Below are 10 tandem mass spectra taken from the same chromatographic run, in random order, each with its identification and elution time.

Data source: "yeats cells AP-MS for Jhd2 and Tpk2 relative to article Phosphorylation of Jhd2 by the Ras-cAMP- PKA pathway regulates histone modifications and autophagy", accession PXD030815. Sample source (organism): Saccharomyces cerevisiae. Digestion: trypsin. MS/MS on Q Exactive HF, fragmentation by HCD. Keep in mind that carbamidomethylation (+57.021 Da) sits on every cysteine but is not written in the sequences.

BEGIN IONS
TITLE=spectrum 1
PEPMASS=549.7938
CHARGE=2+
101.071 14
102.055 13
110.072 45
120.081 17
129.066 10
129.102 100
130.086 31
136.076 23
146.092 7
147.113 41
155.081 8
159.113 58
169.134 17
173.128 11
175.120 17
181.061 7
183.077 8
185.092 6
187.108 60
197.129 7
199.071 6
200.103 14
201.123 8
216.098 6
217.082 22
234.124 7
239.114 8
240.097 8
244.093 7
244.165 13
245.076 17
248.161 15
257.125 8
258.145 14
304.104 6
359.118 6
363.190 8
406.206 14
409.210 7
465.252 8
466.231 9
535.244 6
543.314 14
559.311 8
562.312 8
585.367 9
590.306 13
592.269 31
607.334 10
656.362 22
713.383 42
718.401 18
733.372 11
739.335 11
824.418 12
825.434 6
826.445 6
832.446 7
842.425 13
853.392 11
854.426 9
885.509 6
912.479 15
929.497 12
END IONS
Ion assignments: 147.113 (y1), 248.161 (y2), 363.190 (y3), 559.311 (y5), 656.362 (y6), 713.383 (y7), 912.479 (y9), 187.108 (b2), 258.145 (b3), 129.102 (y1-H2O), 130.086 (y1-NH3), 824.418 (y8-NH3), 159.113 (a2), 257.125 (internal-AQG), 409.210 (internal-PPVD), 101.071 (imm Q)
Peptide: SVAQGPPVDTK, probability 0.99
Recorded at 9.9 min

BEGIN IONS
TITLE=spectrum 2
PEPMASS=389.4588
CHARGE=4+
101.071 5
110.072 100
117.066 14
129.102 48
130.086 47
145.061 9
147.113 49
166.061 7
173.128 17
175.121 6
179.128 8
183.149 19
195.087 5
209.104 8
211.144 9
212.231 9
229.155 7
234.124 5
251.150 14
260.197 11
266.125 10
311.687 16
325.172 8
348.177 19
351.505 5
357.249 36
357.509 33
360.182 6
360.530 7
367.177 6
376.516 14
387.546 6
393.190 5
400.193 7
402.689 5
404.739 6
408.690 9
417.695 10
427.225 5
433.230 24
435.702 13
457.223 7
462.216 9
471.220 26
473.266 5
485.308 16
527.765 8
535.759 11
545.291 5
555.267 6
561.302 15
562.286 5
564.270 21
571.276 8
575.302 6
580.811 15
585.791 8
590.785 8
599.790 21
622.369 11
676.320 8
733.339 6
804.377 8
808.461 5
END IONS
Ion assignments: 147.113 (y1), 260.197 (y2), 357.249 (y3), 179.128 (y3 2+), 485.308 (y5), 622.369 (y6), 311.687 (y6 2+), 808.461 (y8), 404.739 (y8 2+), 473.266 (y9 2+), 545.291 (y11 2+), 580.811 (y12 2+), 387.546 (y12 3+), 433.230 (y13 3+), 325.172 (y13 4+), 145.061 (b2), 417.695 (b9 2+), 535.759 (b11 2+), 357.509 (b11 3+), 564.270 (b12 2+), 376.516 (b12 3+), 599.790 (b13 2+), 400.193 (b13 3+), 129.102 (y1-H2O), 130.086 (y1-NH3), 408.690 (b9-H2O 2+), 555.267 (b12-H2O 2+), 590.785 (b13-H2O 2+), 117.066 (a2), 183.149 (internal-PL-CO), 195.087 (internal-HG), 209.104 (internal-HA), 211.144 (internal-PL), 251.150 (internal-LH), 266.125 (internal-HAG), 110.072 (imm H)
Peptide: GSLHAGSHSVHGAPLK, probability 0.99
Recorded at 8.5 min

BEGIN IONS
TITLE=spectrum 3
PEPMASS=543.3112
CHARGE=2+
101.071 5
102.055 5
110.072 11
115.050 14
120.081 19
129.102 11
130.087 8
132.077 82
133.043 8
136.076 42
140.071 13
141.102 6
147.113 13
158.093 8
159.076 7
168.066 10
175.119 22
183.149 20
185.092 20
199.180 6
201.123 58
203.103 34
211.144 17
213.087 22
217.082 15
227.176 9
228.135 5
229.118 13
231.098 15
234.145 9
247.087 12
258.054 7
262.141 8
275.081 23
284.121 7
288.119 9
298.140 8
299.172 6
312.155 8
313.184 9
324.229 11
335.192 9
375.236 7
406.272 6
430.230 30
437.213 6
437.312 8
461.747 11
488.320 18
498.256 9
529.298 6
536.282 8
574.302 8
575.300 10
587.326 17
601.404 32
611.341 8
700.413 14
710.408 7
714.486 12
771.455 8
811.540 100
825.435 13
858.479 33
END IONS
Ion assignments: 175.119 (y1), 375.236 (y3), 488.320 (y4), 601.404 (y5), 714.486 (y6), 811.540 (y7), 406.272 (y7 2+), 275.081 (b2), 158.093 (y1-NH3), 258.054 (b2-NH3), 247.087 (a2), 324.229 (internal-PII), 437.312 (internal-PIIL), 133.043 (imm C(cam))
Peptide: NCPIILVTR, probability 0.99
Recorded at 23.1 min

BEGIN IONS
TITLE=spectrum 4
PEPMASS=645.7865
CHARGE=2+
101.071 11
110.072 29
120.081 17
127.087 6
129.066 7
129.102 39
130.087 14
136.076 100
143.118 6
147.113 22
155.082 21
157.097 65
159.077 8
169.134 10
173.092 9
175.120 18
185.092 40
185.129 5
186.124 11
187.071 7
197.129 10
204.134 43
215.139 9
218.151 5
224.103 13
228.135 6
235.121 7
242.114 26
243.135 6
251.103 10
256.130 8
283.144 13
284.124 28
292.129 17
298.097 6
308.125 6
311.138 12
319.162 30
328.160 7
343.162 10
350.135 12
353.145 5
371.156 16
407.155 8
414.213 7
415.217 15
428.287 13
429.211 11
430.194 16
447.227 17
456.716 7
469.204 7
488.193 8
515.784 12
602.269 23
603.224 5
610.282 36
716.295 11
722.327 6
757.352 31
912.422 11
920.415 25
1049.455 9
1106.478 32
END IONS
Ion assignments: 147.113 (y1), 204.134 (y2), 319.162 (y3), 610.282 (y5), 757.352 (y6), 920.415 (y7), 1049.455 (y8), 1106.478 (y9), 602.269 (y10 2+), 185.092 (b2), 242.114 (b3), 371.156 (b4), 129.102 (y1-H2O), 130.087 (y1-NH3), 186.124 (y2-H2O), 429.211 (y4-H2O), 430.194 (y4-NH3), 224.103 (b3-H2O), 353.145 (b4-H2O), 157.097 (a2), 343.162 (a4), 127.087 (internal-PG-CO), 155.082 (internal-PG), 159.077 (internal-GE-CO), 187.071 (internal-GE), 283.144 (internal-YF-CO), 284.124 (internal-PGE), 292.129 (internal-YQ), 311.138 (internal-YF), 350.135 (internal-GEY), 407.155 (internal-YQD), 101.071 (imm Q), 120.081 (imm F), 136.076 (imm Y)
Peptide: SPGEYFYQDGK, probability 0.99
Recorded at 15.6 min

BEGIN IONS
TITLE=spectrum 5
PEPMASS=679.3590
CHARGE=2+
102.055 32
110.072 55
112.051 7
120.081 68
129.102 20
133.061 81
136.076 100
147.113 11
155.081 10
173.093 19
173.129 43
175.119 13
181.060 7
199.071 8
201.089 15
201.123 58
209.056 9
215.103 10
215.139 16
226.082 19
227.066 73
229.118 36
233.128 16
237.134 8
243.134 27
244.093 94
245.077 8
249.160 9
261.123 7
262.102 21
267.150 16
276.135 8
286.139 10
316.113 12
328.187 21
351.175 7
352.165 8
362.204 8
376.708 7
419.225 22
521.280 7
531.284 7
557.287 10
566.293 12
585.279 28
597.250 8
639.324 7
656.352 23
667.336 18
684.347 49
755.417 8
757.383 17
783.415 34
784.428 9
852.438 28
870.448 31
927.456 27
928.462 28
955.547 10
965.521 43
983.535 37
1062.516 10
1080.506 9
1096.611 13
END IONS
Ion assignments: 133.061 (y1), 262.102 (y2), 585.279 (b5), 684.347 (b6), 783.415 (b7), 870.448 (b8), 983.535 (b9), 1096.611 (b10), 244.093 (y2-H2O), 245.077 (y2-NH3), 557.287 (y5-H2O), 852.438 (b8-H2O), 965.521 (b9-H2O), 656.352 (a6), 755.417 (a7), 173.129 (internal-SL-CO), 201.123 (internal-SL), 215.139 (internal-IE-CO), 237.134 (internal-HV), 243.134 (internal-IE), 351.175 (internal-NHV), 102.055 (imm E), 110.072 (imm H), 136.076 (imm Y)
Peptide: YGLNHVVSLIEN, probability 0.99
Recorded at 48.6 min

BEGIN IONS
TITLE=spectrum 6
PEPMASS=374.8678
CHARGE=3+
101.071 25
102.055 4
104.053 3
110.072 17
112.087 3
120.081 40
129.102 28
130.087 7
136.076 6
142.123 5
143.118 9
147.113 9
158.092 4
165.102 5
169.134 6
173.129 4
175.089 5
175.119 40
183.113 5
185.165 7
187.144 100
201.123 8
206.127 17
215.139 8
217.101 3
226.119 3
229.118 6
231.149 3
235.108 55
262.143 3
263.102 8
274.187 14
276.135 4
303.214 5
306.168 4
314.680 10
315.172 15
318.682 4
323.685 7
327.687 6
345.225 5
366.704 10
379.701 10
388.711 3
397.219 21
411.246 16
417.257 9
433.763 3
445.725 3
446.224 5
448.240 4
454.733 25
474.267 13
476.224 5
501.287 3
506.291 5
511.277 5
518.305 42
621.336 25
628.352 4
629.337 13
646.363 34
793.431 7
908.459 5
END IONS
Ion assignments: 175.119 (y1), 303.214 (y2), 417.257 (y3), 518.305 (y4), 646.363 (y5), 323.685 (y5 2+), 793.431 (y6), 397.219 (y6 2+), 908.459 (y7), 454.733 (y7 2+), 511.277 (y8 2+), 215.139 (b2), 158.092 (y1-NH3), 628.352 (y5-H2O), 629.337 (y5-NH3), 314.680 (y5-H2O 2+), 315.172 (y5-NH3 2+), 388.711 (y6-NH3 2+), 445.725 (y7-H2O 2+), 446.224 (y7-NH3 2+), 187.144 (a2), 201.123 (internal-LD-CO), 229.118 (internal-LD), 235.108 (internal-DF-CO), 263.102 (internal-DF), 276.135 (internal-FQ), 101.071 (imm Q), 112.087 (imm R-NH3), 120.081 (imm F)
Peptide: TLDFQTNKR, probability 0.99
Recorded at 10.0 min

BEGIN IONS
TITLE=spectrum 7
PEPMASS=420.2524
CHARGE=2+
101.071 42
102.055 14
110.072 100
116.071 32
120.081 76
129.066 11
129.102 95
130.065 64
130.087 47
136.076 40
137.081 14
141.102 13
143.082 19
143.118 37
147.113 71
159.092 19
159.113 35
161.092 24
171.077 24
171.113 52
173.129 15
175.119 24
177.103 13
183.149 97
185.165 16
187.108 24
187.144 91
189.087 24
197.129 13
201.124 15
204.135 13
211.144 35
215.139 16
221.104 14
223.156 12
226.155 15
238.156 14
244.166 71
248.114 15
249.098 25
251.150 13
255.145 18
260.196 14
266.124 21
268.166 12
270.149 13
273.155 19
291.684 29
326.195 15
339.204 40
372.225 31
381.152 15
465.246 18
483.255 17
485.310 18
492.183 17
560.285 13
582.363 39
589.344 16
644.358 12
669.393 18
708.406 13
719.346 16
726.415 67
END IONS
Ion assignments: 147.113 (y1), 244.166 (y2), 372.225 (y4), 485.310 (y5), 582.363 (y6), 291.684 (y6 2+), 669.393 (y7), 726.415 (y8), 171.113 (b2), 129.102 (y1-H2O), 130.087 (y1-NH3), 226.155 (y2-H2O), 326.195 (y7-H2O 2+), 708.406 (y8-H2O), 143.118 (a2), 268.166 (internal-PLG), 339.204 (internal-PLGA)
Peptide: IGSPLGAPK, probability 0.99
Recorded at 12.4 min

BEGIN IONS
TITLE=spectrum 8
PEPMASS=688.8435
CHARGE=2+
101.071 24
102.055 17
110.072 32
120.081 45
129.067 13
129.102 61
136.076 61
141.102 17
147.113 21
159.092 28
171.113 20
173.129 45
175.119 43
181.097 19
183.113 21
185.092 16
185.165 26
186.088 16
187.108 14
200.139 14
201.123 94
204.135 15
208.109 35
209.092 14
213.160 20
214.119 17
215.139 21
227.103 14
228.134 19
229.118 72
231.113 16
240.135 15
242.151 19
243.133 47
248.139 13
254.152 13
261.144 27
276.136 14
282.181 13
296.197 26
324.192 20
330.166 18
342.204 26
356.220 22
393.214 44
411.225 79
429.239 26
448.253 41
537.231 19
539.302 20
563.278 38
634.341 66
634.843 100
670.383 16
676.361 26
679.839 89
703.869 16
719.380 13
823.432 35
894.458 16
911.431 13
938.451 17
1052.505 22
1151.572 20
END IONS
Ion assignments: 175.119 (y1), 448.253 (y4), 563.278 (y5), 676.361 (y6), 823.432 (y7), 938.451 (y8), 1052.505 (y9), 1151.572 (y10), 208.109 (b2-H2O), 209.092 (b2-NH3), 537.231 (b5-NH3), 911.431 (b8-H2O), 101.071 (a1), 679.839 (prec-H2O 2+), 330.166 (internal-IDT), 120.081 (imm F)
Peptide: QPVNDFIDTATR, probability 0.99
Recorded at 26.5 min

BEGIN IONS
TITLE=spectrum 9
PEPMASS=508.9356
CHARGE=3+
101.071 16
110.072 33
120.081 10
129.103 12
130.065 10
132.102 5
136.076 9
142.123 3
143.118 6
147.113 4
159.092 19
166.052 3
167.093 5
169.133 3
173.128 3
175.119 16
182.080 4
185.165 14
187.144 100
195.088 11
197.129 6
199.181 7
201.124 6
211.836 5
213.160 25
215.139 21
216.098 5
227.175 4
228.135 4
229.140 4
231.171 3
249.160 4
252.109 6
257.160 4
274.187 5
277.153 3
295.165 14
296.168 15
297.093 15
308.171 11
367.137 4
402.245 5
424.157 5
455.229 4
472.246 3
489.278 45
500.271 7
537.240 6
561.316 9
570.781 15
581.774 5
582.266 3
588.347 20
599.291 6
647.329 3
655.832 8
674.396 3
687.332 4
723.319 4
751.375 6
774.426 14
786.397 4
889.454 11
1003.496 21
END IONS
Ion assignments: 175.119 (y1), 274.187 (y2), 402.245 (y3), 489.278 (y4), 588.347 (y5), 774.426 (y6), 889.454 (y7), 1003.496 (y8), 570.781 (y9 2+), 599.291 (y10 2+), 655.832 (y11 2+), 215.139 (b2), 751.375 (b7), 257.160 (y2-NH3), 472.246 (y4-NH3), 197.129 (b2-H2O), 187.144 (a2), 167.093 (internal-GH-CO), 195.088 (internal-GH), 199.181 (internal-LL-CO), 216.098 (internal-SQ), 227.175 (internal-LL), 228.135 (internal-QV), 252.109 (internal-HN), 308.171 (internal-LGH), 367.137 (internal-HND), 424.157 (internal-GHND), 101.071 (imm Q), 110.072 (imm H), 159.092 (imm W)
Peptide: TLLGHNDWVSQVR, probability 0.99
Recorded at 25.1 min

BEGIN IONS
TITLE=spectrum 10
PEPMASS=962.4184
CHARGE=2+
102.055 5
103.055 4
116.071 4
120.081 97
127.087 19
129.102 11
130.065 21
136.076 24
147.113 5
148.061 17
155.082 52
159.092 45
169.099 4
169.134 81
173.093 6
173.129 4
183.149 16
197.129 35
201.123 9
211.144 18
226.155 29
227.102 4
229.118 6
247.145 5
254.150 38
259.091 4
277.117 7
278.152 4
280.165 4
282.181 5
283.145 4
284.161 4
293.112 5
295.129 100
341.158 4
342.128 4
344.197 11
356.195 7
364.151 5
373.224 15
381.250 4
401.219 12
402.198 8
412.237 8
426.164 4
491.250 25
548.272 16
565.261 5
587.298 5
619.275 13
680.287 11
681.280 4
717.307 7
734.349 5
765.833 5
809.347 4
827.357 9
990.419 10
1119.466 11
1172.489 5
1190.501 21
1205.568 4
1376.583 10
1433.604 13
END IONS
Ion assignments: 148.061 (y1), 295.129 (y2), 491.250 (y4), 548.272 (y5), 734.349 (y6), 402.198 (b4), 565.261 (b5), 680.287 (b6), 827.357 (b7), 990.419 (b8), 1119.466 (b9), 1190.501 (b10), 1376.583 (b11), 1433.604 (b12), 717.307 (b12 2+), 765.833 (b13 2+), 277.117 (y2-H2O), 169.099 (b2-NH3), 809.347 (b7-H2O), 1172.489 (b10-H2O), 127.087 (internal-GP-CO), 155.082 (internal-GP), 169.134 (internal-PV-CO), 197.129 (internal-PV), 247.145 (internal-VF), 254.150 (internal-GPV), 293.112 (internal-YE), 344.197 (internal-PVF), 364.151 (internal-YEA), 401.219 (internal-GPVF), 426.164 (internal-YDF), 102.055 (imm E), 120.081 (imm F), 136.076 (imm Y), 159.092 (imm W)
Peptide: KGTDYDFYEAWGPVFE, probability 0.90
Recorded at 57.9 min